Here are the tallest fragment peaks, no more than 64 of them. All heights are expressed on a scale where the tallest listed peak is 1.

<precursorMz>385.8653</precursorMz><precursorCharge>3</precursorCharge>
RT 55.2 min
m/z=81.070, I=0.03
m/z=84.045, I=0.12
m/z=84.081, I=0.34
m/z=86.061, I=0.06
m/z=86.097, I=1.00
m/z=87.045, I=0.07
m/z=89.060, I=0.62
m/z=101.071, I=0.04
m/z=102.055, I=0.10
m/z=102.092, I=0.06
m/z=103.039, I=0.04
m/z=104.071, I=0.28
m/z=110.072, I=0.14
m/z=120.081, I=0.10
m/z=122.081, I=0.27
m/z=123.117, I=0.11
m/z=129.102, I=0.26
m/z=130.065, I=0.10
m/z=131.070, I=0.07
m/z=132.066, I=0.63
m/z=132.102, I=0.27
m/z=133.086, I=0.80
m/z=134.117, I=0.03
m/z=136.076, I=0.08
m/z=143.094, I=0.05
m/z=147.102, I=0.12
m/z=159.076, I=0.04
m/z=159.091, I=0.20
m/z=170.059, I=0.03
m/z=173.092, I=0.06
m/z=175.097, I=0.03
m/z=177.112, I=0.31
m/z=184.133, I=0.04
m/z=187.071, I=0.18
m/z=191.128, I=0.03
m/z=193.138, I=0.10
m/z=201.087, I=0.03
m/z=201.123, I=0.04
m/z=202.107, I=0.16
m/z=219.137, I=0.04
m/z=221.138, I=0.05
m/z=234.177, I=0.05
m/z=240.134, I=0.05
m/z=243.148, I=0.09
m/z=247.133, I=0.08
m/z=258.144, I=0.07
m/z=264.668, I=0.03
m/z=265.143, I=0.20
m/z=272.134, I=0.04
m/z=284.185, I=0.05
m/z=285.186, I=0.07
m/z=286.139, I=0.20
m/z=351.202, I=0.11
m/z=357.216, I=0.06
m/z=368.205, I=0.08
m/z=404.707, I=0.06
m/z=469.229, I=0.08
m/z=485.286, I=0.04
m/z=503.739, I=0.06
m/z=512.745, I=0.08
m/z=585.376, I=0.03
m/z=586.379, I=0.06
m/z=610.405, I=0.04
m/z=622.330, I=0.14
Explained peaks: 132.10 is y1, 357.22 is b3, 622.33 is b5, 404.71 is b6(2+), 469.23 is b7(2+), 512.75 is b8(2+), 201.12 is y2-H2O, 503.74 is b8-H2O(2+), 84.05 is imm E-H2O, 84.08 is imm K-NH3, 86.10 is imm L/I, 101.07 is imm Q, 102.06 is imm E, 110.07 is imm H, 159.09 is imm W
Shortlist:
1. KDIQHWESL, 99%
Modified residues: none
Calculated monoisotopic mass: 1154.5720 Da
Error: +1.8 ppm
Intensity explained: 31%
Bond coverage: 5 of 8
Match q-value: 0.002
From protein: Ribonucleoside-diphosphate reductase subunit M2 (RRM2, P31350)
Observed mass: 1154.574 Da

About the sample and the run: The analysed material came from Homo sapiens. Sample details: strain: HMy2.C1R transfected with HLA-B*40:02; material: B lymphoblastoid cells; extract: HLA class I-bound peptides (W6/32 immunoaffinity, acid elution). Proteolytic digestion was not part of the sample preparation. The instrument in this experiment was Q Exactive; ions were fragmented by HCD.